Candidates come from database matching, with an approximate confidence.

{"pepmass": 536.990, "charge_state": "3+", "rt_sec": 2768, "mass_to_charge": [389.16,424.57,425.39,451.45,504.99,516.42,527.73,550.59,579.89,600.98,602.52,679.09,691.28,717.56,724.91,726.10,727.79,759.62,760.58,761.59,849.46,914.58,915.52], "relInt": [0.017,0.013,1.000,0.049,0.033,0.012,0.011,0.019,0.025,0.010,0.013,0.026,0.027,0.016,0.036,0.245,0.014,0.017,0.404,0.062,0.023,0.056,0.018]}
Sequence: [TMTpro]-RSGEDPLVK[TMTpro]
Conf.: favoured
Measured neutral mass: 1607.948 Da
Labelled peaks: 425.39 is b5++, 760.58 is y4, 761.59 is y4 13C, 451.45 is y1, 579.89 is b8++, 849.46 is b5

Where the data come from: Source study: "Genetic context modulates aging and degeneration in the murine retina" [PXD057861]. The sample under study is from Mus musculus. Sample conditions: material: retina; mixed conditions: nine mouse strains at 4, 12 and 18 months, both sexes, plus pooled carrier channel. Protease used: trypsin. How were the spectra acquired? On Orbitrap Eclipse, using CID. Low-resolution MS/MS; allow 0.5 m/z on fragment masses.